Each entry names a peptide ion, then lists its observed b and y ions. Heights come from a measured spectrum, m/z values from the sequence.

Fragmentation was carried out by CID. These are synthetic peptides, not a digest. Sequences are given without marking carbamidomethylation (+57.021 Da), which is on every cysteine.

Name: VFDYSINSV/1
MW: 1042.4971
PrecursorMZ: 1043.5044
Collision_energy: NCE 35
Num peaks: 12
319.16 30 y3
362.17 140 b3
432.25 50 y4
519.28 180 y5
525.23 90 b4
612.27 260 b5
682.34 170 y6
725.35 889 b6
797.37 150 y7
839.39 689 b7
926.43 999 b8
944.44 60 y8

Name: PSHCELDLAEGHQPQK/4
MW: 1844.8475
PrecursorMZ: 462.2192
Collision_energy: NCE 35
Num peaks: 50
138.09 10 y2++
147.11 50 y1
161.58 20 b3++
185.09 50 b2
241.59 110 b4++
250.65 20 y4++
275.17 30 y2
298.82 30 y8+++
306.12 420 b5++
319.17 110 y5++
322.15 90 b3
336.51 50 y9+++
347.69 649 y6++
362.66 500 b6++
372.22 380 y3
374.86 30 y10+++
412.21 280 y7++
420.17 739 b7++
447.73 669 y8++
449.53 280 b12+++
455.57 40 y12+++
476.71 170 b8++
482.18 170 b4
492.22 230 b13+++
500.28 120 y4
504.27 839 y9++
508.91 699 y13+++
512.23 190 b9++
524.57 50 b14+++
554.59 70 y14+++
561.78 999 y10++
567.25 210 b15+++
576.75 210 b10++
583.61 390 y15+++
605.26 50 b11++
611.22 340 b5
618.32 689 y11++
637.34 90 y5
673.79 140 b12++
682.84 80 y12++
694.36 130 y6
724.31 100 b6
737.82 80 b13++
762.86 100 y13++
786.35 40 b14++
823.41 80 y7
839.34 200 b7
894.44 40 y8
952.42 40 b8
1023.46 20 b9

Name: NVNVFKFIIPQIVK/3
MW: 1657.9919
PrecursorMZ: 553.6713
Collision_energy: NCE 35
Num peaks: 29
214.12 90 b2
292.69 130 y5++
328.16 20 b3
349.23 70 y6++
351.70 10 b6++
405.78 10 y7++
425.23 50 b7++
427.23 70 b4
479.31 30 y8++
481.78 210 b8++
538.32 260 b9++
543.36 10 y9++
574.30 80 b5
584.38 999 y5
586.84 30 b10++
616.89 140 y10++
650.87 20 b11++
666.43 60 y11++
697.46 310 y6
702.39 30 b6
707.42 40 b12++
723.45 899 y12++
756.95 60 b13++
772.98 30 y13++
810.54 40 y7
849.46 140 b7
957.61 30 y8
962.55 190 b8
1075.63 50 b9

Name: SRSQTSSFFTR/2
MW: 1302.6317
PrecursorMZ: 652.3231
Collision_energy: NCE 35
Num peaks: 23
244.14 207 b2
276.17 92 y2
329.17 11 y5++
331.17 115 b3
423.24 218 y3
441.21 23 b8++
459.23 103 b4
487.24 23 y8++
514.74 34 b9++
530.76 23 y9++
560.28 115 b5
565.27 57 b10++
570.30 207 y4
608.81 138 y10++
657.34 161 y5
734.34 161 b7
744.37 620 y6
845.42 781 y7
881.41 528 b8
973.47 287 y8
1028.48 517 b9
1060.51 999 y9
1129.53 321 b10

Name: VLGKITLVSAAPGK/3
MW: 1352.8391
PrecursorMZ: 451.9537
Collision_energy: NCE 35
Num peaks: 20
186.62 40 y4++
213.16 150 b2
265.65 210 y6++
301.19 100 y3
315.18 170 y7++
363.25 80 b7++
372.22 210 y4
398.28 30 b4
412.78 340 b8++
443.26 180 y5
491.82 50 b10++
511.36 10 b5
527.34 60 b11++
530.29 679 y6
571.35 999 y12++
612.41 60 b6
627.89 160 y13++
629.36 70 y7
725.49 290 b7
824.56 130 b8